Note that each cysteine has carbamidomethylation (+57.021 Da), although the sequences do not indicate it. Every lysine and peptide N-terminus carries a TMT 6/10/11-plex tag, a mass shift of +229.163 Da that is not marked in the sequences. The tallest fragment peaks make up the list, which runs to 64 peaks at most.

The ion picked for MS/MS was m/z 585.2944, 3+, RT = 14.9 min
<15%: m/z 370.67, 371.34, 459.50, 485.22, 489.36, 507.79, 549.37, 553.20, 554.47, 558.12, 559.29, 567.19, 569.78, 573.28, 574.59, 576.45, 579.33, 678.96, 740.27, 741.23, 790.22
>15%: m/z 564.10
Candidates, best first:
1) RM[Oxidation]YVGECQGPGVR	90%
Modified residues: oxidation on M2
Monoisotopic mass: 1752.8602 Da
Explained intensity: 0%
Bond coverage: 0 of 12
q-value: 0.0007
Species: Homo sapiens
Measured neutral mass: 1752.861 Da
Residues the ladder does not order: R1-R13
Peak labels: none made

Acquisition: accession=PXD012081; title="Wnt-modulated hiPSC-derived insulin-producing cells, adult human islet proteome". The specimen is from Homo sapiens. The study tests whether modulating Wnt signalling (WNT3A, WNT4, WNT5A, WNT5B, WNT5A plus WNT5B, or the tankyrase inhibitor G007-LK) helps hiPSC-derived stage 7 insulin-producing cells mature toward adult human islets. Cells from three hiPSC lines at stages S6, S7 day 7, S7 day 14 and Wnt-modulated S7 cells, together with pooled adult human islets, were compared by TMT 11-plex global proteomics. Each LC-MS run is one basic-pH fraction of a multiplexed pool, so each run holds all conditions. Experimental condition: run type: fraction series; material: hiPSC-derived pancreatic endocrine cells and adult pancreatic islets (mixed in TMT pool); extract: basic pH reversed-phase peptide fraction. The proteins had been digested by trypsin. The instrument was Orbitrap Fusion, and the fragmentation method was CID. Fragment m/z values are accurate only to about 0.5.